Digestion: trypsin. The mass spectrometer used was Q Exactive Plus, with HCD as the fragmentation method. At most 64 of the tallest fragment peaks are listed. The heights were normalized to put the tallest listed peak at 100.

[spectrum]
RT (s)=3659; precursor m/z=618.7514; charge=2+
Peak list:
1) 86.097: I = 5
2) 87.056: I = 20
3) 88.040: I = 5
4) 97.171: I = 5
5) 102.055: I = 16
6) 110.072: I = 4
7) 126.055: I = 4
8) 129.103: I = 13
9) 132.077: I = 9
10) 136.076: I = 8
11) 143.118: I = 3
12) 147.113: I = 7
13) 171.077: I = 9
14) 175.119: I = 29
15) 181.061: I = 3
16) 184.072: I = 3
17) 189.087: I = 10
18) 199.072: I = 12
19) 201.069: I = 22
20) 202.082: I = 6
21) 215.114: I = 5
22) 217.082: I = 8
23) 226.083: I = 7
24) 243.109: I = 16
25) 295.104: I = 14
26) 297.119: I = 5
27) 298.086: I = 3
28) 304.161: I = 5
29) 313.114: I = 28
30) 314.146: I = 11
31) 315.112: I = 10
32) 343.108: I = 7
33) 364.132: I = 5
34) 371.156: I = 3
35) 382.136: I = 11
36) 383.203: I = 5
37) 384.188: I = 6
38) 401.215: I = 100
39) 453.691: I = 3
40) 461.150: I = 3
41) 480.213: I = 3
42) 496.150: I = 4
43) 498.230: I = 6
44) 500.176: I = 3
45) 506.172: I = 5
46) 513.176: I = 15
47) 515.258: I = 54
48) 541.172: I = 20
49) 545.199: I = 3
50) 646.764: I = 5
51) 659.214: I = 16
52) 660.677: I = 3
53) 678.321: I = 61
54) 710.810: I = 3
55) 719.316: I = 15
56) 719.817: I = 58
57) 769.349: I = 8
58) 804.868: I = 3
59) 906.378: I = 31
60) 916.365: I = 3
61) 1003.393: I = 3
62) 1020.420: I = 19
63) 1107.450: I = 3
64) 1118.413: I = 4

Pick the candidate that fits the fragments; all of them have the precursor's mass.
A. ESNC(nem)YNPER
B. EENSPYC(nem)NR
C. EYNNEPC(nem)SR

Answer: A (ESNC(nem)YNPER). b and y ions that find a matching peak: 10 for A, 2 for B and 2 for C.

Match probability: 0.99
Fragment annotation:
401.215	y3
678.321	y5
515.258	y4
906.378	y6
175.119	y1
313.114	b3-H2O
541.172	b4-H2O
87.056	imm N
1020.420	y7
102.055	a1
199.072	b2-H2O
315.112	internal-NC(nem)-CO
189.087	a2
136.076	imm Y
217.082	b2
343.108	internal-NC(nem)
498.230	y4-NH3
384.188	y3-NH3
202.082	internal-SN
383.203	y3-H2O
304.161	y2
506.172	internal-NC(nem)Y
184.072	internal-SN-H2O
1003.393	y7-NH3
453.691	y6 2+
1107.450	y8